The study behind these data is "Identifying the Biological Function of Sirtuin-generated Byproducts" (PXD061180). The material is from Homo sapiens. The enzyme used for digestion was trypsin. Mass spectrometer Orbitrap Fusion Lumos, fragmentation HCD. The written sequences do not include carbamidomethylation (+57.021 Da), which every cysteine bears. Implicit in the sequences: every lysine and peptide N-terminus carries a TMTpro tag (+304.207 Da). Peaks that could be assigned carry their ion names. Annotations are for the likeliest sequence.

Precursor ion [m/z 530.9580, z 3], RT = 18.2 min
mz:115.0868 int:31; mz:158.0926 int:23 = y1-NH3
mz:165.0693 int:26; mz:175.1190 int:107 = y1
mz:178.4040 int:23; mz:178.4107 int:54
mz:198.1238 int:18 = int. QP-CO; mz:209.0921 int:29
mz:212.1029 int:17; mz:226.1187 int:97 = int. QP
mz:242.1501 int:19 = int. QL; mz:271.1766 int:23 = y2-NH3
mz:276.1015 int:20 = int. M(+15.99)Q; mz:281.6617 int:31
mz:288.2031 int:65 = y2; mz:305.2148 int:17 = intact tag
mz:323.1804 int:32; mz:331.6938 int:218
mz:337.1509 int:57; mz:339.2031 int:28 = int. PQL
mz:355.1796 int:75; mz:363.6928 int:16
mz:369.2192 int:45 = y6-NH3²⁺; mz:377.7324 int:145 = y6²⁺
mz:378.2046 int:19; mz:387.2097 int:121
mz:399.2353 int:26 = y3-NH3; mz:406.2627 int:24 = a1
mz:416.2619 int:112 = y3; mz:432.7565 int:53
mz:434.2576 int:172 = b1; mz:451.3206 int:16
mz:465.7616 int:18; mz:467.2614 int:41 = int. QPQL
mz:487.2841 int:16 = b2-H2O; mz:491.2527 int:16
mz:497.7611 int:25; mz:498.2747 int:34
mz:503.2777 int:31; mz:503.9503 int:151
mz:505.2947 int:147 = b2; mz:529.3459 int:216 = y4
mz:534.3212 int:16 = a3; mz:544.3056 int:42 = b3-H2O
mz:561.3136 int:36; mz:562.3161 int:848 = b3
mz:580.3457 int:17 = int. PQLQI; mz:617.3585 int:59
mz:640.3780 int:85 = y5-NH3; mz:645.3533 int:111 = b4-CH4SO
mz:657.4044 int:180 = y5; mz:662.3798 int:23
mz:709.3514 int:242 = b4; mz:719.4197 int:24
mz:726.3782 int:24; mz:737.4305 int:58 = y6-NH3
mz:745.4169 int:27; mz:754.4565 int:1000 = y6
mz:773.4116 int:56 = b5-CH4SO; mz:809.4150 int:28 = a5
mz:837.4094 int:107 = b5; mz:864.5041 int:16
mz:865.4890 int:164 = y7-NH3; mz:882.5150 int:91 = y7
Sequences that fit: {"EAGM(+15.99)QPQLQIR": 0.99}
PTMs: oxidation on M4
Molecular formula: C61[13C]7H116N18[15N]2O21S
Share of listed intensity explained: 77%
Taxon: Homo sapiens
Precursor neutral mass: 1589.852 Da
Stretches of unproven order: none